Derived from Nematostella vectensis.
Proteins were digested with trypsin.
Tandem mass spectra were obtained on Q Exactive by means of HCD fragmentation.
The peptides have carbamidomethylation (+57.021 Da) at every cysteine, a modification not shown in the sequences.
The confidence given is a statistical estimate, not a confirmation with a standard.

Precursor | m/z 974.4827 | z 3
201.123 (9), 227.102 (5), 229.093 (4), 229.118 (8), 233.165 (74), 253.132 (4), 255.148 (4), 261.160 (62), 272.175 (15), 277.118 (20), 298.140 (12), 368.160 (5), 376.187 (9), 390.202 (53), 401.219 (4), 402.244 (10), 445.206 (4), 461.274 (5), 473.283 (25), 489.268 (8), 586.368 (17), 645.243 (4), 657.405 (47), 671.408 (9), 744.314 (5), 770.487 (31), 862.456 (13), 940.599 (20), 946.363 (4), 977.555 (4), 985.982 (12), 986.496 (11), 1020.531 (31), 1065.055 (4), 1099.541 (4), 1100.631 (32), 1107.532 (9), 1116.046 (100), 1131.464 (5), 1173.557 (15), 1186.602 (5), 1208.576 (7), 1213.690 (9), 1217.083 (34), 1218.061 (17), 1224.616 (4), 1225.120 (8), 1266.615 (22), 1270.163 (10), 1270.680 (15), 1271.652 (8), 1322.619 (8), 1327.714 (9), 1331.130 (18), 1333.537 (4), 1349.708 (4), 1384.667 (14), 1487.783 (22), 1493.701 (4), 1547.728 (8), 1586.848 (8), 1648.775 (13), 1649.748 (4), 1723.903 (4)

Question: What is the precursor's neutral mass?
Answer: The calculation (m/z − 1.00728) × 3 returns 2920.426 Da.

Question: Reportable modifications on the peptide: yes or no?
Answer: Modifications to report: none.

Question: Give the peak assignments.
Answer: 1116.046 y19++; 233.165 a2; 261.160 b2; 390.202 b3; 657.405 y6; 1217.083 y21++; 1100.631 y10; 770.487 y7; 473.283 y4; 1487.783 y13; 1266.615 y22++; 940.599 y9; 277.118 int FE; 1331.130 y23++; 586.368 y5; 1173.557 y20++; 862.456 y15++; 985.982 y17++; 402.244 y3; 1107.532 y19-NH3++; 201.123 int EV-CO; 1213.690 y11; 376.187 int FEV; 1586.848 y14; 229.118 int EV; 1322.619 y23-NH3++; 489.268 b4; 1208.576 y21-NH3++; 461.274 a4; 744.314 int PYSCHV; 645.243 int PYSCH; 1723.903 y15

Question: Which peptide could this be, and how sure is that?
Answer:
  LFEVSDPYSCHVCNLCGLIAIANLR | 90%

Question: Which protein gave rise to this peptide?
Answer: DNA-directed RNA polymerase subunit beta (NEMVEDRAFT_v1g189883, A7SHD8), residues 1111 to 1135.

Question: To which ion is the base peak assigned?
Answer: m/z 1116.046 is identified as y19++, representing the last 19 residues (PYSCHVCNLCGLIAIANLR), charge 2+.